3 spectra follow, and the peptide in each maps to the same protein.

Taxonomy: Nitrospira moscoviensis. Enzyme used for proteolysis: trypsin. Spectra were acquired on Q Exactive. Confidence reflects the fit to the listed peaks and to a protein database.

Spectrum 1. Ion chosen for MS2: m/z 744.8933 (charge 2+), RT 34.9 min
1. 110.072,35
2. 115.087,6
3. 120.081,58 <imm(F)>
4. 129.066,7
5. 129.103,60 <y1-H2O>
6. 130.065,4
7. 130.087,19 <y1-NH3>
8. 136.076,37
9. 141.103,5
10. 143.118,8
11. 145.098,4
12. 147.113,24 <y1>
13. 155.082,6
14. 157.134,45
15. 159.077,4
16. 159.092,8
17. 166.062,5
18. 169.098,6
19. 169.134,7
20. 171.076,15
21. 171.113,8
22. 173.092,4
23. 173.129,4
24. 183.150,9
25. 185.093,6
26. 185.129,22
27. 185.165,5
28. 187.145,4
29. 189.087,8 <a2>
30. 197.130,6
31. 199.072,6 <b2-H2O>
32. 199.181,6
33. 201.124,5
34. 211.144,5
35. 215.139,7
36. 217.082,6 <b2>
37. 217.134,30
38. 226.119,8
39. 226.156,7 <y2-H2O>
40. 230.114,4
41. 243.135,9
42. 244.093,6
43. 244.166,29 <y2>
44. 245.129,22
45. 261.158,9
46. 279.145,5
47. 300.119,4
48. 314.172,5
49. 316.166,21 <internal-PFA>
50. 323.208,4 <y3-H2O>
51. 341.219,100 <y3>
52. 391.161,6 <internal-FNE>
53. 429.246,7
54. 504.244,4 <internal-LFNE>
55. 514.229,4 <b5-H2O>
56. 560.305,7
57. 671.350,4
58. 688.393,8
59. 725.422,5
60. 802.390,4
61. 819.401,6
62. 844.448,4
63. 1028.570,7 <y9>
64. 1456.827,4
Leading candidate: TDPFALFNEIPPK [99%]

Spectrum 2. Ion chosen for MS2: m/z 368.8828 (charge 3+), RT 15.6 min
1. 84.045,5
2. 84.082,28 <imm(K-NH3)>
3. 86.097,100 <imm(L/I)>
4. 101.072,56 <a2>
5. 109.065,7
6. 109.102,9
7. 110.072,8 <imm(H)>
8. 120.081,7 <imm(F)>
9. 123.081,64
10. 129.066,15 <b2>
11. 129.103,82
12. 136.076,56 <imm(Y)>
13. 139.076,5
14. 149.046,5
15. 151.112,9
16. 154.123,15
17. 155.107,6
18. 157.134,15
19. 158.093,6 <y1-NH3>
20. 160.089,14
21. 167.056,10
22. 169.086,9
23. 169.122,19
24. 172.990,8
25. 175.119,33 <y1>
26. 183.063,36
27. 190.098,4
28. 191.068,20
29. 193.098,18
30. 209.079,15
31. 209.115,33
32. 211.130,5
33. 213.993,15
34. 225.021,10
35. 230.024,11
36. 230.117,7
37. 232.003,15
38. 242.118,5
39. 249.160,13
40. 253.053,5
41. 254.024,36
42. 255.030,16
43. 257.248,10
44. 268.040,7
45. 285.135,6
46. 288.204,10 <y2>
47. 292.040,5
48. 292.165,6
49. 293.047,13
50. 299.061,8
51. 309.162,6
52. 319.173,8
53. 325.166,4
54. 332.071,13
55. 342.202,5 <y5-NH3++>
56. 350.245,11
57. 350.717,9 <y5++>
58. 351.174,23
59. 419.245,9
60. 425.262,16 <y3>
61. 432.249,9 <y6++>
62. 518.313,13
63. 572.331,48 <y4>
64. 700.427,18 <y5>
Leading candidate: GALYKFHIR [99%]

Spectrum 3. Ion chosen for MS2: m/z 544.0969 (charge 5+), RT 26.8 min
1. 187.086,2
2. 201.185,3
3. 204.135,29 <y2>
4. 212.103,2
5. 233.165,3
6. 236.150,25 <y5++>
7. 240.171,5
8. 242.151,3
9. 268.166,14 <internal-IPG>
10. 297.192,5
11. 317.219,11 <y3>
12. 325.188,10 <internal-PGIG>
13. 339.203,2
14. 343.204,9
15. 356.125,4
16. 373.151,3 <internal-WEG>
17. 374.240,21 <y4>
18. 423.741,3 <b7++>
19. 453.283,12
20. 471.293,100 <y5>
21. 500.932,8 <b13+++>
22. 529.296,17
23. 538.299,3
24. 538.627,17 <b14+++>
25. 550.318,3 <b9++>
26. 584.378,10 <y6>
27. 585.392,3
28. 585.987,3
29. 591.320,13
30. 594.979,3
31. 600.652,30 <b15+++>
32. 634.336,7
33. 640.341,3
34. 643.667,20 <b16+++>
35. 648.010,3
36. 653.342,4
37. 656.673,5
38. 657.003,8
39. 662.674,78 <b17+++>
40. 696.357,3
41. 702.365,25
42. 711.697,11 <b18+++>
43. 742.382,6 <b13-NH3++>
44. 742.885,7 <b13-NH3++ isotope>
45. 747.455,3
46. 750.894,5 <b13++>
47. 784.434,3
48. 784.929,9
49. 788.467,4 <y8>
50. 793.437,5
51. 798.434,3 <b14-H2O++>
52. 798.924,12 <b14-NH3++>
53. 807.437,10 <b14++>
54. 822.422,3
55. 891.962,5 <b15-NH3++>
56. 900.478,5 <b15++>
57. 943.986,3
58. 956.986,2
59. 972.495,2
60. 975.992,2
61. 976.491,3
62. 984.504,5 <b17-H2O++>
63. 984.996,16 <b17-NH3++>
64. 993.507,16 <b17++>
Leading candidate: ADRHPLRPREQSGIWEGFIPGIGK [99%]

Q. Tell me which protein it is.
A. 1,4-alpha-glucan branching enzyme GlgB (glgB, A0A0K2GH17).

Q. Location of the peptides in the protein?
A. ADRHPLRPREQSGIWEGFIPGIGK (73-96), GALYKFHIR (97-105), TDPFALFNEIPPK (116-128).

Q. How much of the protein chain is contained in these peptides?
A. The covered part amounts to 46 of 645 residues (7%).